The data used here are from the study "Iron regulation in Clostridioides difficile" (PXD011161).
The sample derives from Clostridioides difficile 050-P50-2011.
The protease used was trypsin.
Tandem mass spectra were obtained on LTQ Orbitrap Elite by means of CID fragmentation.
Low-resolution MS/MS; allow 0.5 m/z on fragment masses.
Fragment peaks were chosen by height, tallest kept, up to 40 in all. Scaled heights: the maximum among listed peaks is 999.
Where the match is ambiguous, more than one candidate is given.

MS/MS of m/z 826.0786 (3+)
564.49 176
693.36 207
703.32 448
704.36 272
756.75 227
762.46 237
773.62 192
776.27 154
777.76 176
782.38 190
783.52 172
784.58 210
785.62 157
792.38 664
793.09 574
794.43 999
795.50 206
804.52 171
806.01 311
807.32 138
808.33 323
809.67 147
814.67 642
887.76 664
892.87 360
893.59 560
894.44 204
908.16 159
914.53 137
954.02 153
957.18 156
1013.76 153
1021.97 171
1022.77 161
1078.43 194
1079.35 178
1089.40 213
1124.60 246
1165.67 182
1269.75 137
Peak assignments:
  564.49 y5
  693.36 y6 +E
  794.43 y7 +T
  893.59 y8 +V
  887.76 y16^2
  703.32 b6
  1269.75 b11
  792.38 b14^2 +ENA
  892.87 b16^2 +VT
  957.18 b17^2 +E
  1021.97 b18^2 +E
  1165.67 b21^2 +NSS
  782.38 y14^2 or b7-H2O
  1078.43 y10 or b19^2
  795.50 y7 iso1
  894.44 y8 iso1
Peptide candidates:
1) AFNKELPLNEIENAVTEENSSK (prob. 0.99)
PTMs: none; Elemental formula: C106H170N28O40; Monoisotopic mass: 2475.2129 Da; Precursor mass error: +0.4 ppm; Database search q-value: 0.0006; Residues the ladder does not order: A1-L6, P7-I11, E12-A14, N19-S21